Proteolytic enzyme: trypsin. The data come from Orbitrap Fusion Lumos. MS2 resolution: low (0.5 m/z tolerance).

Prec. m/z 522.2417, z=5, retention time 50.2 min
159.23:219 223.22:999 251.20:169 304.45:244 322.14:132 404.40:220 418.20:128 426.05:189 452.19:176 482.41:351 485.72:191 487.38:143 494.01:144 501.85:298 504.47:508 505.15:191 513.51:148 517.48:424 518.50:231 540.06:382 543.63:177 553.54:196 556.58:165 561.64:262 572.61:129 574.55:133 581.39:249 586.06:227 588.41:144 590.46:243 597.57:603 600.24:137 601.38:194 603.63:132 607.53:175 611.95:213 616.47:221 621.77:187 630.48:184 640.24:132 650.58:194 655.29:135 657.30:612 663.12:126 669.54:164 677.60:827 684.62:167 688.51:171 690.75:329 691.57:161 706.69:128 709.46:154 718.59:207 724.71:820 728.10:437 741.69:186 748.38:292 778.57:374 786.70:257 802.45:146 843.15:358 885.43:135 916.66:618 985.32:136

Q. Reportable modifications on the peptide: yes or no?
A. Yes, the following: carbamidomethylation on C12.

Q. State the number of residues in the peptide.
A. Length: 21 residues.

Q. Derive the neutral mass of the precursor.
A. From (m/z − 1.00728) × 5 we get 2606.172 Da.

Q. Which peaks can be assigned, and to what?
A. a2 at 223.22, b2 at 251.20, y10^3 at 452.19, y7^2 at 482.41, y8^2 at 540.06, y9^2 at 597.57, y4 at 607.53, y15^3 at 657.30, y10^2 at 677.60, y16^3 at 690.75, y17^3 at 724.71, y11^2 at 728.10, y12^2 at 778.57, y13^2 at 843.15, y14^2 at 916.66, y15^2 at 985.32

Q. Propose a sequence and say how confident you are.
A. SYDATTHFETTC(cam)DDIKDIYRR, probability 0.99

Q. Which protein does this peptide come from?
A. Rab GDP dissociation inhibitor (GDI1, A0A6J0TM46), residues 403 to 423.

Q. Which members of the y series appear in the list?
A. y4, y7, y8, y9, y10, y11, y12, y13, y14, y15, y16 and y17.

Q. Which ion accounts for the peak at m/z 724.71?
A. m/z 724.71: y17^3, the last 17 residues (TTHFETTCDDIKDIYRR), charge 3+.

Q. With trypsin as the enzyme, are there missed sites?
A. Yes, 2: after K16 and R20.